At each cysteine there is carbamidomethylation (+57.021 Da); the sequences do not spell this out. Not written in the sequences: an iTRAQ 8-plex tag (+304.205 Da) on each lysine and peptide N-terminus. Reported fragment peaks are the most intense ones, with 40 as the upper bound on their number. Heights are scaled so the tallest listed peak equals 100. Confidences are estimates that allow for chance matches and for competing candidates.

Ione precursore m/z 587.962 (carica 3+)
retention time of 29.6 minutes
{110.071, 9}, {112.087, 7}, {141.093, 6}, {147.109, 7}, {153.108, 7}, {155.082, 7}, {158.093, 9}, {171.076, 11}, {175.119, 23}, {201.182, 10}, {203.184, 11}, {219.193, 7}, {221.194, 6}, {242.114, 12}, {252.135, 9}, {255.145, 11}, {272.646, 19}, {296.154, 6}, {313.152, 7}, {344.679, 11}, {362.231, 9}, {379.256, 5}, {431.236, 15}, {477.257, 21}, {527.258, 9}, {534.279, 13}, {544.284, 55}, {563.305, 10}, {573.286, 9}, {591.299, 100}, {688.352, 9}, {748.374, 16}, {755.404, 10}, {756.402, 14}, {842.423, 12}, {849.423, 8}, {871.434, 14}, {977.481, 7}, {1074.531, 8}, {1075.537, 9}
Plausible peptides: {"GDGGPPGATGFP[+15.9949]GAAGR": 0.90}
Elemental formula: C68[13C]7H116N23[15N]O25
Monoisotopic mass: 1760.8749 Da
Share of listed intensity explained: 75%
Backbone bonds with an ion: 12 of 16
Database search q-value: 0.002
Taxon: Capra hircus
Observed mass: 1760.864 Da
Residues whose order the peaks leave open: G10-F11, G13-G16
Fragment annotation: 175.119 y1+, 431.236 y5+, 544.284 y6+, 272.646 y6++, 748.374 y8+, 849.423 y9+, 977.481 y11+, 1074.531 y12+, 362.231 b1+, 477.257 b2+, 534.279 b3+, 591.299 b4+, 688.352 b5+, 842.423 b7+, 158.093 y1-NH3+, 527.258 y6-NH3+, 573.286 b4-H2O+, 563.305 a4+, 155.082 int GP, 171.076 int P[+15.9949]G, 242.114 int P[+15.9949]GA, 252.135 int GPP, 313.152 int P[+15.9949]GAA, 112.087 Imm-R-NH3, 1075.537 y12+ 13C

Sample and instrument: Sample origin: Capra hircus. Experimental condition: strain: Anhui white goat; material: ovary; itraq mix: prepubertal and pubertal ovaries. Enzymatic digestion was performed using trypsin. MS/MS acquired on Q Exactive HF.